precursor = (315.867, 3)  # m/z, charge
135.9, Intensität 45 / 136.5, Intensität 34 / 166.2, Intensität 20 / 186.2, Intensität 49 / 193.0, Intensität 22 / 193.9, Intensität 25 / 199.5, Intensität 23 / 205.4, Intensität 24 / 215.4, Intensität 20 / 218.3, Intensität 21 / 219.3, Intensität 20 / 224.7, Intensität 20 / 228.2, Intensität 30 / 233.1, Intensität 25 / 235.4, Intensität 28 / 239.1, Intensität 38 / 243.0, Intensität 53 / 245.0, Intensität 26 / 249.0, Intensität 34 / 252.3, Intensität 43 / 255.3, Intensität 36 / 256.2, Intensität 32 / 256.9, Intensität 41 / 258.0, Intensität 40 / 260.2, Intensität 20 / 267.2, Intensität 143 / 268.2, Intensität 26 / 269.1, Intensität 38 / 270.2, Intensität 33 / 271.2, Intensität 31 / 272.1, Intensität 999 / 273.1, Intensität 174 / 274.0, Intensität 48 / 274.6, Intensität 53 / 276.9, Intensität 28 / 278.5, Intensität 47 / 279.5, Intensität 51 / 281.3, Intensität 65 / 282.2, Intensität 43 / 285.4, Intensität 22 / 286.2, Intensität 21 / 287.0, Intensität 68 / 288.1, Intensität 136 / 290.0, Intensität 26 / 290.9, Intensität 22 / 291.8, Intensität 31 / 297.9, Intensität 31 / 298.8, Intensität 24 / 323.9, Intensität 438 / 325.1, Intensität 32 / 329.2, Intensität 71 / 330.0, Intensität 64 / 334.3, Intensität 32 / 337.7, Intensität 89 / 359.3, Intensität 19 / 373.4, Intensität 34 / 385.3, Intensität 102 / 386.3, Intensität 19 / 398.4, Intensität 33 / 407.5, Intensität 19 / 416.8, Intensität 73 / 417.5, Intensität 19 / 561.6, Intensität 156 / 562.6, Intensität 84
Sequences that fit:
* IK(cam)VYLPR: medium
* (cam)-IKVYLPR: very low
Identified fragments for the leading candidate:
ion	m/z
y2	272.1
y3	385.3
y5++	323.9
b4	561.6
b5++	337.7
y3 iso1	386.3

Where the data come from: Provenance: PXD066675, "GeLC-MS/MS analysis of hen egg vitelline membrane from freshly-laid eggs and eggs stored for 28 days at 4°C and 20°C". Source organism: Gallus gallus. The study asks how the proteome of the hen egg vitelline membrane changes during 28 days of egg storage at 4 °C and at 20 °C. Membranes from freshly laid eggs and from stored eggs were pooled (six pools of four eggs per condition) and analysed by label-free GeLC-MS/MS in technical triplicate. Recorded for this sample: strain: Lohmann Tradition laying hens; material: egg vitelline membrane; time: 28 days storage; treatment: storage at 4 °C. Proteolysis was carried out with trypsin. The measurements were made on LTQ Orbitrap Velos. Fragment tolerance: 0.5 m/z.